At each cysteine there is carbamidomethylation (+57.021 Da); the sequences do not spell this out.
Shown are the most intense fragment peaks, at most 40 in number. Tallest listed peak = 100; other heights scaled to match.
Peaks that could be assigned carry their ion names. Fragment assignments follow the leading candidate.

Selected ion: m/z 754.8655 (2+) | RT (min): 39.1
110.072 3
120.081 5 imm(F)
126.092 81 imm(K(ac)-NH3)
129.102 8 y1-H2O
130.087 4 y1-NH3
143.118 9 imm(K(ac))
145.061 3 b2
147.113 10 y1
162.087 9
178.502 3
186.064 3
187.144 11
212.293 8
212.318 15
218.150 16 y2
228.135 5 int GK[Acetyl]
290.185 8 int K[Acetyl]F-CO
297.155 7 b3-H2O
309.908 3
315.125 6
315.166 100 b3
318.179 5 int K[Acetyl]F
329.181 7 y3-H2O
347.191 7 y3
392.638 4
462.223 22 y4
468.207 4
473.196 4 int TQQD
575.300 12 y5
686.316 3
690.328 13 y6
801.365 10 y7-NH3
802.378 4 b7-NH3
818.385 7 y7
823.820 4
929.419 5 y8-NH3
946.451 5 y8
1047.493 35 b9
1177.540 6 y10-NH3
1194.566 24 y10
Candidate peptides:
#1 SGK[Acetyl]FTQQDIDEAK	0.99
Modified residues: acetylation on K3
Matched intensity: 84%
Source protein: Presequence protease, mitochondrial (PITRM1, Q5JRX3)
Stretches of unproven order: S1-G2, F4-T5

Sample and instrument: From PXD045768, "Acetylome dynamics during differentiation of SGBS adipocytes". The sample was sourced from Homo sapiens. Recorded for this sample: strain: SGBS; material: differentiating adipocytes (cells); treatment: adipogenic differentiation; extract: acetyl-lysine immunoaffinity enriched peptides. The proteins underwent trypsin digestion. MS used: Q Exactive HF.